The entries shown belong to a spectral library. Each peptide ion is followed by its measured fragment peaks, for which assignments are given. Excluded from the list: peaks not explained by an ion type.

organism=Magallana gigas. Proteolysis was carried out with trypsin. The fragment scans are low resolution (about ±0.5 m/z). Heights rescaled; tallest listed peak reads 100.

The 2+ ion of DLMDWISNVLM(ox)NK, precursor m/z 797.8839
408.28 31 y3
475.25 12 b4
521.28 37 y4
620.43 12 y5
633.33 10 a5
643.36 14 b5-H2O
661.38 32 b5
684.02 28 y11++
734.52 34 y6
735.52 10 y6 isotope
774.33 62 b6
775.32 16 b6 isotope
821.48 100 y7
822.52 24 y7 isotope
861.47 25 b7
934.48 54 y8
935.64 16 y8 isotope
1057.50 11 b9-NH3
1074.52 38 b9
1075.55 14 b9 isotope
1120.56 18 y9
1121.63 9 y9 isotope
1170.60 11 b10-NH3
1187.53 31 b10
1188.55 10 b10 isotope
1235.59 21 y10
1334.59 17 b11
1335.61 10 b11 isotope
Assignment confidence: 99%

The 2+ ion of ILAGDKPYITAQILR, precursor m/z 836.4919
470.22 8 b5
471.23 2 b5 isotope
529.35 2 y4
580.34 3 b6-H2O
598.38 7 b6
599.30 2 b6 isotope
600.32 3 y5
602.04 18 y10++
688.07 7 y12++
701.45 13 y6
702.45 5 y6 isotope
723.64 31 y13++
780.19 11 y14++
814.59 7 y7
815.64 4 y7 isotope
827.62 14 prec-H2O++
971.46 4 b9
972.51 2 b9 isotope
977.55 5 y8
978.69 3 y8 isotope
1072.57 2 b10
1074.62 100 y9
1075.59 61 y9 isotope
1202.71 7 y10
1203.69 5 y10 isotope
1271.67 1 b12
1374.71 3 y12
1375.78 2 y12 isotope
1445.84 3 y13
1446.82 3 y13 isotope
Assignment confidence: 99%

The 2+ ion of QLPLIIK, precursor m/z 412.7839
260.27 6 y2
292.29 10 y5++
373.33 2 y3
403.90 100 prec-H2O++
548.29 6 b5-NH3
583.37 6 y5
584.34 1 y5 isotope
Assignment confidence: 95%

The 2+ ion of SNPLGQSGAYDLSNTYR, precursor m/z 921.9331
469.33 4 b5
553.28 3 y4
597.35 5 b6
640.36 7 y5
684.40 4 b7
753.45 4 y6
794.51 5 b9-H2O
812.58 20 y15-H2O++ or b9
821.65 100 y15++
868.42 9 y7
869.48 5 y7 isotope
913.23 11 prec-H2O++
975.42 5 b10
976.58 3 b10 isotope
1014.51 23 y8-NH3
1015.51 12 y8-NH3 isotope
1031.49 11 y8
1032.53 5 y8 isotope
1073.53 10 b11-NH3
1102.60 3 y9
1159.63 11 y10
1160.52 7 y10 isotope
1203.55 4 b12
1246.57 11 y11
1247.52 9 y11 isotope
1374.71 3 y12
1431.62 12 y13
1432.68 7 y13 isotope
Assignment confidence: 99%